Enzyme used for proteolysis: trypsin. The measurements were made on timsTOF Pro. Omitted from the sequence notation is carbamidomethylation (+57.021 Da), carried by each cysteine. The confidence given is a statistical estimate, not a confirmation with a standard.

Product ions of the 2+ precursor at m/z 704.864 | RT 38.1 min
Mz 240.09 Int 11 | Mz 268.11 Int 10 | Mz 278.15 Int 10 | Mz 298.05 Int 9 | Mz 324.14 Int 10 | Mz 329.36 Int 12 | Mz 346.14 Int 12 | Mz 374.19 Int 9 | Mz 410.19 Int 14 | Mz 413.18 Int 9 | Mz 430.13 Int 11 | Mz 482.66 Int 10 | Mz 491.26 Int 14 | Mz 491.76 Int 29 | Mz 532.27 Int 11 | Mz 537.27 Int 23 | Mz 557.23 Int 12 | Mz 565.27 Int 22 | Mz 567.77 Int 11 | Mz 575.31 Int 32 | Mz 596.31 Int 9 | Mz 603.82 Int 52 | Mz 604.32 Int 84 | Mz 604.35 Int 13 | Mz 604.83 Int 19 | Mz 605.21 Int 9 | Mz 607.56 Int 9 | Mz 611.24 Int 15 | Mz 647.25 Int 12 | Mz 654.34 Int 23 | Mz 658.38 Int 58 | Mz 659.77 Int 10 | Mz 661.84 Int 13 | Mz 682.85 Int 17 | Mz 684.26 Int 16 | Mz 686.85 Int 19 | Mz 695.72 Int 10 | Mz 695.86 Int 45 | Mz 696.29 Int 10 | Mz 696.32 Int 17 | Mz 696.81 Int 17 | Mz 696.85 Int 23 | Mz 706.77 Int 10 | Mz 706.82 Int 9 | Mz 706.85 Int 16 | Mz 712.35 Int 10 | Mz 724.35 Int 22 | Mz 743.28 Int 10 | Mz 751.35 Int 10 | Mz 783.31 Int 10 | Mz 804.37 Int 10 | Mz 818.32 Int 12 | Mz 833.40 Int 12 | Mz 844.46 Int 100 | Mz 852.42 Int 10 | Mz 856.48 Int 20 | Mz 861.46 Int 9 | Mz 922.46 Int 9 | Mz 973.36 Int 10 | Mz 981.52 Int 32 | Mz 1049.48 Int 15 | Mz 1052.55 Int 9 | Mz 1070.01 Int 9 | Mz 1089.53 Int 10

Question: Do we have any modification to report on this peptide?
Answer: No.

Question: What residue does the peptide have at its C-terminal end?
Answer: R, that is, arginine.

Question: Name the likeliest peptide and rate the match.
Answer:
#1 TTGPAHWELLQR [0.99]

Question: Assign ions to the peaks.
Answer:
b5-18: 410.19
y7^2+: 491.26
a6: 537.27
b6: 565.27
y9^2+: 575.31
y10^2+: 603.82
y11^2+: 654.34
y5: 658.38
prec-18^2+: 695.86
y6: 844.46
y7: 981.52
y8: 1052.55

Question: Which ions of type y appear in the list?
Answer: y5, y6, y7, y8, y9, y10 and y11.

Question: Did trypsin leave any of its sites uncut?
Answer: No, none.

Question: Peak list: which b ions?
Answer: b6.

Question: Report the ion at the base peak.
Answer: The ion observed at m/z 844.46 is y6. It represents the last 6 residues (WELLQR), charge 1+.